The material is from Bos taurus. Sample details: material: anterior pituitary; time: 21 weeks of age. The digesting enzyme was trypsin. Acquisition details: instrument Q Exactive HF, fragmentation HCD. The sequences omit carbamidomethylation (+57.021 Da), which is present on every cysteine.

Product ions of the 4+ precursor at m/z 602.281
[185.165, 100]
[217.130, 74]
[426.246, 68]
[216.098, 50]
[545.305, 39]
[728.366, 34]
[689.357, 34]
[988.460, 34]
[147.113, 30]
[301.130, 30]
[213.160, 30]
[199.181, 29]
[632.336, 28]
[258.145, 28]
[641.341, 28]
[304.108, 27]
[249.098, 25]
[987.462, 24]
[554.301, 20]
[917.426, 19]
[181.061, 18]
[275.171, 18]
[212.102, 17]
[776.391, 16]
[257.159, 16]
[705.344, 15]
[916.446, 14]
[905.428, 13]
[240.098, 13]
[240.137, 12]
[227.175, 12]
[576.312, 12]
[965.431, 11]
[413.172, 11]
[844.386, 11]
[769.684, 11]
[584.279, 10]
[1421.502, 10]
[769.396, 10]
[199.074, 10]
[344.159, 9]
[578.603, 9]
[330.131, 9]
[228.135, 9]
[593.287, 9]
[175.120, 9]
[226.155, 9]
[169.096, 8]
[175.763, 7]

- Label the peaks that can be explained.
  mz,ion
147.113,y1+
185.165,a2+
213.160,b2+
257.159,y2-H2O+
258.145,y2-NH3+
275.171,y2+
330.131,internal AEE
545.305,y5+
632.336,y6+
641.341,b5+
689.357,y7+
769.396,b6+
769.684,y20+++
776.391,y8+
905.428,y9+

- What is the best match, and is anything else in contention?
  VLQHYQECDKAEESGSGNVQK (0.99)

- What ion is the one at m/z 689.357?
  Peak at m/z 689.357, assigned y7+: the last 7 residues (GSGNVQK), charge 1+.

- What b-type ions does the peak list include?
  b2, b5 and b6.

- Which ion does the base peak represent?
  The ion at m/z 185.165 is a2+, corresponding to the first 2 residues (VL), charge 1+, minus CO.

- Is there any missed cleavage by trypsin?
  1: after K10.